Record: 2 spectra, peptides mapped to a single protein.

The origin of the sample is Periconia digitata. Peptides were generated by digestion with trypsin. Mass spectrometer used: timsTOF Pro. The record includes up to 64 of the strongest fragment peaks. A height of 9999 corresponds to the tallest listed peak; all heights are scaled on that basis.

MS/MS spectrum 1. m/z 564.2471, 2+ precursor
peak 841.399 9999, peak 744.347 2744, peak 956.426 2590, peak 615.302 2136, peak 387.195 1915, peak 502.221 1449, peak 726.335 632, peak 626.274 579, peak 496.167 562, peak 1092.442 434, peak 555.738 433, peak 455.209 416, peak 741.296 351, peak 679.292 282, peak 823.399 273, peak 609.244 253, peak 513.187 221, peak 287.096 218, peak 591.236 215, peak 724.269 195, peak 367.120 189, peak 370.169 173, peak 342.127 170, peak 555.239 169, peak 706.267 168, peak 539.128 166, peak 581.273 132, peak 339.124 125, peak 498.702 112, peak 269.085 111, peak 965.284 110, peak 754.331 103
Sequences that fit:
1. GNDPELDPDR, probability 99%
Annotation: 269.085 = b3-H2O | 287.096 = b3 | 342.127 = int(DPE) | 367.120 = b4-NH3 | 370.169 = y3-NH3 | 387.195 = y3 | 455.209 = int(DPEL) | 496.167 = b5-NH3 | 502.221 = y4 | 513.187 = b5 | 555.239 = precursor-H2O++ | 555.738 = precursor-NH3++ | 609.244 = b6-NH3 | 615.302 = y5 | 626.274 = b6 | 724.269 = b7-NH3 | 726.335 = y6-H2O | 741.296 = b7 | 744.347 = y6 | 823.399 = y7-H2O | 841.399 = y7 | 956.426 = y8

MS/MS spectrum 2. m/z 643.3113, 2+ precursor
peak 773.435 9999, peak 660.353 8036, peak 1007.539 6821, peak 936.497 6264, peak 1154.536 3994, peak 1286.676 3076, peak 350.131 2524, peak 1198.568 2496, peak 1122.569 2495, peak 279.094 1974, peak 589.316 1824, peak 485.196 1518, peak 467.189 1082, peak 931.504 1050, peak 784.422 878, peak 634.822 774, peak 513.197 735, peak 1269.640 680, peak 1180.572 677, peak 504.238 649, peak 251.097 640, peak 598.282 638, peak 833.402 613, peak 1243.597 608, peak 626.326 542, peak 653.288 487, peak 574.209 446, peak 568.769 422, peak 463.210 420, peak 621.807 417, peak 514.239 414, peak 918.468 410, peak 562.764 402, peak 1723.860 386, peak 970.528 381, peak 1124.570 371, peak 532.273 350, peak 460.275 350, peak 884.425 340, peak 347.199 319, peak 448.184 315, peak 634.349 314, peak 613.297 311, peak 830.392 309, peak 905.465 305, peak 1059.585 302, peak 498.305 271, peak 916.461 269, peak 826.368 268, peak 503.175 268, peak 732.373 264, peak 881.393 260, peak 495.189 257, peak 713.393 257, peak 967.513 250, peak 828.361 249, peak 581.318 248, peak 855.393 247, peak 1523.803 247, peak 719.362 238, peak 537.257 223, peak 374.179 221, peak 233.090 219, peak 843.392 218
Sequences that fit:
1. YDAYLAELAEK, probability 99%
Annotation: 279.094 = b2 | 350.131 = b3 | 460.275 = y4 | 495.189 = b4-H2O | 513.197 = b4 | 589.316 = y5 | 660.353 = y6 | 773.435 = y7 | 826.368 = b7 | 936.497 = y8 | 1007.539 = y9 | 1122.569 = y10

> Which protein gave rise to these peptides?
Hyaluronan/mRNA-binding protein domain-containing protein (PDIGIT_LOCUS6114, A0A9W4XIP1).

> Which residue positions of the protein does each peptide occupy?
GNDPELDPDR (13-22), YDAYLAELAEK (178-188).

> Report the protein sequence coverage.
21 of its 318 residues (7%).